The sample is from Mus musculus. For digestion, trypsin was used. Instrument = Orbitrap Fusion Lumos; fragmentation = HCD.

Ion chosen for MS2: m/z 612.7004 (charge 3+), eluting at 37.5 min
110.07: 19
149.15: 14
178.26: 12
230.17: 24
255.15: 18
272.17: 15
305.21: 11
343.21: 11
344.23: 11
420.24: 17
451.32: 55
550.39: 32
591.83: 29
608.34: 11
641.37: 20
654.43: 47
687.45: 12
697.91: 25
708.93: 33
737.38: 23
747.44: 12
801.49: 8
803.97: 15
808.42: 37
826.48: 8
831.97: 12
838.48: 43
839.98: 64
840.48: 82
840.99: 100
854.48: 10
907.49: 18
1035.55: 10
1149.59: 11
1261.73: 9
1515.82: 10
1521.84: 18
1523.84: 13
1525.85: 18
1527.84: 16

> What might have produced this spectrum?
[TMTpro]-DGTK[TMTpro]GDVLVAPR, probability 99%

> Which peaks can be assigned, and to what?
272.17 y2 +PR, 343.21 y3 +A, 654.43 y6 +VLV, 826.48 y8 +GD, 708.93 y11++ +GTK[TMTpro], 420.24 b1 +[TMTpro]-D, 591.83 b6++, 641.37 b7++ +V, 697.91 b8++ +L, 747.44 b9++ +V, 255.15 y2-NH3, 305.21 tag ion
Apparently also in the isolation window: [TMTpro]-TMAEAVQNHVK[TMTpro] (3+), giving 451.32 y1, 550.39 y2, 608.34 b3, 687.45 y3, 737.38 b4, 801.49 y4, 808.42 b5, 907.49 b6, 1035.55 b7, 1149.59 b8